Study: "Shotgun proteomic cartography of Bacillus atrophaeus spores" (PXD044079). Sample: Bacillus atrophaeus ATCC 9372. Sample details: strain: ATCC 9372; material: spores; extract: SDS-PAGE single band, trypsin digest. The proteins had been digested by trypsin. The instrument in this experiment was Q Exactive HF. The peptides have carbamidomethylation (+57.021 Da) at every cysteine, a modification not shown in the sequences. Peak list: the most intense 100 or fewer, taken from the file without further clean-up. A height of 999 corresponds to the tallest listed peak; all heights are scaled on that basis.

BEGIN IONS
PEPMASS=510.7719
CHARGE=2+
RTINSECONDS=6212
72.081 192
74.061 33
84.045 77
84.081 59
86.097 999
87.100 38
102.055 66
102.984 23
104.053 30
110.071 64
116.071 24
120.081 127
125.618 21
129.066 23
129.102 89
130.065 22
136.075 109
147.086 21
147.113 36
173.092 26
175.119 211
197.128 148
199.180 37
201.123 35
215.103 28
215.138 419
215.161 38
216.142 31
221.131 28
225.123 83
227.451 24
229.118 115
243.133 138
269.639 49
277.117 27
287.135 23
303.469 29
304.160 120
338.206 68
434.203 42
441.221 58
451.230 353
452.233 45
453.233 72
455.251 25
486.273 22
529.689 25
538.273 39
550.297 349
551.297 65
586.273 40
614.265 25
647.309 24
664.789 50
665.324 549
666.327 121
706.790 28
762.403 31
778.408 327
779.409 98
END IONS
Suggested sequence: ELLDVFER
Estimated probability: 99%
Modifications: none | Chemical formula: C46H73N11O15 | Calculated mass: 1019.5288 Da | Error: +0.5 ppm | Share of listed intensity explained: 79% | Source protein: Fructose-1,6-bisphosphatase class 3 (fbp, A0ABN3ZEW6) | Species: Bacillus atrophaeus | Precursor neutral mass: 1019.529 Da
Peak labels: 175.119 = y1; 304.160 = y2; 451.230 = y3; 550.297 = y4; 665.324 = y5; 778.408 = y6; 243.133 = b2; 287.135 = y2-NH3; 434.203 = y3-NH3; 647.309 = y5-H2O; 225.123 = b2-H2O; 338.206 = b3-H2O; 453.233 = b4-H2O; 102.055 = a1; 215.138 = a2; 201.123 = internal LD-CO; 215.103 = internal DV; 229.118 = internal LD; 277.117 = internal FE; 72.081 = immonium V; 84.045 = immonium E-H2O; 86.097 = immonium L/I; 120.081 = immonium F; 87.100 = immonium L/I iso1; 216.142 = a2 iso1; 452.233 = y3 iso1; 551.297 = y4 iso1; 666.327 = y5 iso1; 779.409 = y6 iso1